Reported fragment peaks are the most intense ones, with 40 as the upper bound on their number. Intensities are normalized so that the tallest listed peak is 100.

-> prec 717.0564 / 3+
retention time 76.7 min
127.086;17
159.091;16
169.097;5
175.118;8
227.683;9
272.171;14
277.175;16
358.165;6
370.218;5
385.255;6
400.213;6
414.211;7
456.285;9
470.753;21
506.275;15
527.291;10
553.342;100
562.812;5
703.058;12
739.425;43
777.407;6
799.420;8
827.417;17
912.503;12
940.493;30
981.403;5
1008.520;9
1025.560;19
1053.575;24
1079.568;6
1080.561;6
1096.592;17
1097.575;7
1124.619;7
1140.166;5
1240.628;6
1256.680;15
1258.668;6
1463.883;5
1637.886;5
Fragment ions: imm. W (159.091) | internal-PA (169.097) | y1 (175.118) | y2 (272.171) | y5^2 (277.175) | y6^2 (370.218) | y3 (385.255) | b8^2 (414.211) | y4 (456.285) | b9^2 (470.753) | b10^2 (527.291) | y5 (553.342) | b11^2 (562.812) | y6 (739.425) | a8 (799.420) | b8 (827.417) | a9 (912.503) | b9 (940.493) | y8-NH3 (1008.520) | y8 (1025.560) | b10 (1053.575) | y9-NH3 (1079.568) | y9 (1096.592) | b11 (1124.619)
Top candidate: GSRPQGPFLIADK(+43.01)WPALPR
Match confidence: 90%
Formula: C99H153N29O25
Monoisotopic mass: 2148.1592 Da
Precursor error: -5.5 ppm
Bond coverage: 10 of 18
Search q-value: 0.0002
Protein: Matrix metalloproteinase-9 (MMP9, P14780)
Residues: 547-565
Measured neutral mass: 2148.147 Da

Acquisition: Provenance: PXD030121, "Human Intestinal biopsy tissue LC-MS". Sample: Homo sapiens. Proteolytic enzyme: trypsin. How were the spectra acquired? On Orbitrap Exploris 480, using HCD.